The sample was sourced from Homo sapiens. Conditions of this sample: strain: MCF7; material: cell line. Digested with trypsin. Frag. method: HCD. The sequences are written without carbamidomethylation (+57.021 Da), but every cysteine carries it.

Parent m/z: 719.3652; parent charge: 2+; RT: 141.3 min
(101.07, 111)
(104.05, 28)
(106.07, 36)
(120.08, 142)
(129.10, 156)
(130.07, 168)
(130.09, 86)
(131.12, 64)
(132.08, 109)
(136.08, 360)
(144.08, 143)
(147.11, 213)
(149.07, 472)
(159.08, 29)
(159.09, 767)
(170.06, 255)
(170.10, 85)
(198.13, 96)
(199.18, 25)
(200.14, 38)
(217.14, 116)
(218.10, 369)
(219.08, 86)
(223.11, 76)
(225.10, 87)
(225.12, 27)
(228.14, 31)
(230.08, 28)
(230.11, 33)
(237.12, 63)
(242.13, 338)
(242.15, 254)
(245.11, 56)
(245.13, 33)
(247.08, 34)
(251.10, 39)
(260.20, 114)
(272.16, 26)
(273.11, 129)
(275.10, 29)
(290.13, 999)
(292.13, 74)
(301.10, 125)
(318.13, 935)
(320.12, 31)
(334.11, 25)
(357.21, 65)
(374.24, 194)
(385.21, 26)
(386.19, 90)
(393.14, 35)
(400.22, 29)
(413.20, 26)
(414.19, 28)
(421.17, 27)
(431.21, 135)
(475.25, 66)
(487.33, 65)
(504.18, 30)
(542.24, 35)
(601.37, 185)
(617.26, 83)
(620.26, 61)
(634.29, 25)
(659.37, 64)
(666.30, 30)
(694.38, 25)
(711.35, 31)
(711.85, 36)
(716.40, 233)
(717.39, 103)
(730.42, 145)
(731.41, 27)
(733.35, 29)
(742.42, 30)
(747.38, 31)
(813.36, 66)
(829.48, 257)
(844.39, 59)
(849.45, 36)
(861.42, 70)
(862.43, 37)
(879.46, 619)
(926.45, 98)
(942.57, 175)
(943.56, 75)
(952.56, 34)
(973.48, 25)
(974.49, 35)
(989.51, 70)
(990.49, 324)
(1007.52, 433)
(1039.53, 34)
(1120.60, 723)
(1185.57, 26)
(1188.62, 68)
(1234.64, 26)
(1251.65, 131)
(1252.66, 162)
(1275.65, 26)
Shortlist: {"WMIQYN[Deamidated]NLNLK": "95%"}
Modified residues: deamidation on N6; Backbone bonds with an ion: 10 of 10; Precursor neutral mass: 1436.716 Da; Residues whose order the peaks leave open: none
Explained peaks: 101.07 immonium Q, 104.05 immonium M, 129.10 y1-H2O, 130.09 y1-NH3, 136.08 immonium Y, 147.11 y1, 159.09 immonium W, 200.14 int(NL-CO), 217.14 int(MI-CO), 228.14 int(NL), 230.08 int(N[Deamidated]N), 242.15 int(IQ), 245.13 int(MI), 260.20 y2, 290.13 a2, 292.13 int(QY), 318.13 b2, 357.21 y3-NH3, 374.24 y3, 393.14 int(YN[Deamidated]N), 413.20 b3-H2O, 431.21 b3, 487.33 y4, 542.24 b4-NH3, 601.37 y5, 716.40 y6, 862.43 y7-NH3, 879.46 y7, 990.49 y8-NH3, 1007.52 y8, 1120.60 y9, 1251.65 y10, 1252.66 y10 13C